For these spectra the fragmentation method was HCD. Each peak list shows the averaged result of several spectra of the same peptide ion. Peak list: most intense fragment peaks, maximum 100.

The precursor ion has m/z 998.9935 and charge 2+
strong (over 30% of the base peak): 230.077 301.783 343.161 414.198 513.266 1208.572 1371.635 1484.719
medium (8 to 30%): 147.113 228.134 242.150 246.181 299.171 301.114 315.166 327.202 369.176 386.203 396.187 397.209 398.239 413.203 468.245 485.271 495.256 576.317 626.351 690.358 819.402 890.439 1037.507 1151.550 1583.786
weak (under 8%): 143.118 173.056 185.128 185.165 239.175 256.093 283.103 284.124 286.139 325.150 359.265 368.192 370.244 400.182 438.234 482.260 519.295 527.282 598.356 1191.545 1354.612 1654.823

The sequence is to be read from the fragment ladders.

The precursor m/z of 998.9935 at charge 2+ translates to a neutral mass of 1995.972 Da.

Beginning at water plus a proton (19.018), read the y ions from the C-terminus:
y1 147.113: +128.095 = K
y2 246.181: +99.068 = V
y3 359.265: +113.084 = L/I
y ion 519.295: +160.030 = possibly C + G
y ion 576.317: +57.022 = G
y ion 690.358: +114.041 = N
y ion 819.402: +129.044 = E
y ion 890.439: +71.037 = A
y ion 1037.507: +147.068 = F
y ion 1151.550: +114.043 = N
y ion 1208.572: +57.022 = G
y ion 1371.635: +163.063 = Y
y ion 1484.719: +113.084 = L/I
y ion 1583.786: +99.067 = V
y ion 1654.823: +71.037 = A
Delta (MH+ - last y): 342.16 = a gap that this step does not resolve

Series: b; read from: N-terminus; start: a proton (1.007):
b2 173.056: +172.049 = possibly D + G
b3 230.077: +57.021 = G
b4 343.161: +113.084 = L/I
b5 414.198: +71.037 = A
b6 513.266: +99.068 = V
b7 626.351: +113.085 = L/I

Result: [172.049]GLAVLYGNFAENG[160.030]LVK, incomplete where a mass is shown. Read L as L or I.

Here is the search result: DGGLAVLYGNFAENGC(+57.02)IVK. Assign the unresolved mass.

DG accounts for the 172.049 gap (calc. 172.048).
C(+57.02) accounts for the 160.030 gap (calc. 160.031).
Whole peptide: calculated 1995.972 Da, measured 1995.972.

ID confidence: confident
What each peak is:
b5 414.198
y11 1208.572
y12 1371.635
y13 1484.719
b4 343.161
b3 230.077
b6 513.266
int(GGLA) 299.171
y6 690.358
b5-H2O 396.187
y8 890.439
a4 315.166
int(GGL) 228.134
a5 386.203
y5 576.317
a6 485.271
y7 819.402
y14 1583.786
y9 1037.507
y10 1151.550
b7 626.351
int(ENG) 301.114
y1 147.113
b6-H2O 495.256
y2 246.181
int(GLA) 242.150
y4 519.295
a7 598.356
y12-NH3 1354.612
y15 1654.823
b2 173.056
y11-NH3 1191.545
int(ENG-H2O) 283.103
b4-H2O 325.150
y3 359.265
int(LA) 185.128